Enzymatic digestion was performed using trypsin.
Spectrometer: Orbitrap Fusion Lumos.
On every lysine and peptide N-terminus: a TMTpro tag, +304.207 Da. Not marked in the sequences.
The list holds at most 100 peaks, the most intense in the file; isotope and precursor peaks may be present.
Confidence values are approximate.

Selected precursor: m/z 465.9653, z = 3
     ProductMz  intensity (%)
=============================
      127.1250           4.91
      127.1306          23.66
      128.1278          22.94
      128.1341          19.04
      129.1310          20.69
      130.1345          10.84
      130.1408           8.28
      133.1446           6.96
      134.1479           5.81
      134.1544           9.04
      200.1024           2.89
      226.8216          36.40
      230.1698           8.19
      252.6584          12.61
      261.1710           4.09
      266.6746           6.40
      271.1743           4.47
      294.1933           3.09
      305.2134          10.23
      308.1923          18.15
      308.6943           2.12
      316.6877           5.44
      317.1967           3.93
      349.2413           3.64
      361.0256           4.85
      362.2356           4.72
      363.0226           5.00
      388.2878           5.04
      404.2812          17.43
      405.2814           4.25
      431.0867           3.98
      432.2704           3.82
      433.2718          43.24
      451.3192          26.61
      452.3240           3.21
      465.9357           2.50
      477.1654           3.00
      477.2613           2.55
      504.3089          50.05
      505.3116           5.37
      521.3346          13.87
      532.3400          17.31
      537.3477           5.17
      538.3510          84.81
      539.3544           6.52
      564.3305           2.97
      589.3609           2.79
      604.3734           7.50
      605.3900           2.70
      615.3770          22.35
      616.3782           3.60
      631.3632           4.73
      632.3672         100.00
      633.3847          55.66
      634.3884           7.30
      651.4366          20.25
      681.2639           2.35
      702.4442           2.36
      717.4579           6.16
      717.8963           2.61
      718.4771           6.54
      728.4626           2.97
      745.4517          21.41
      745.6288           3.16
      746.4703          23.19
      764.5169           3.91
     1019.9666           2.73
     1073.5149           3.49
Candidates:
1) GAAQLLSK 99%
Formula: C50[13C]14H112N12[15N]4O17 | Precursor mass error: -0.1 ppm | Explained intensity: 60% | Bond coverage: 7 of 7 | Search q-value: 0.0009 | Observed mass: 1394.874 Da | Order not shown by the fragments: none
Assigned peaks: tag reporter = 127.1250; tag reporter = 127.1306; tag reporter = 128.1278; tag reporter = 128.1341; tag reporter = 129.1310; tag reporter = 130.1345; tag reporter = 130.1408; tag reporter = 133.1446; tag reporter = 134.1479; tag reporter = 134.1544; internal AQ = 200.1024; whole tag = 305.2134; b_1 = 362.2356; b_2 = 433.2718; y_1 = 451.3192; y_1 13C = 452.3240; b_3 = 504.3089; b_3 13C = 505.3116; y_2 = 538.3510; y_2 13C = 539.3544; a_4 = 604.3734; b_4 = 632.3672; y_3 = 651.4366; a_5 = 717.4579; b_5 = 745.4517; y_4 = 764.5169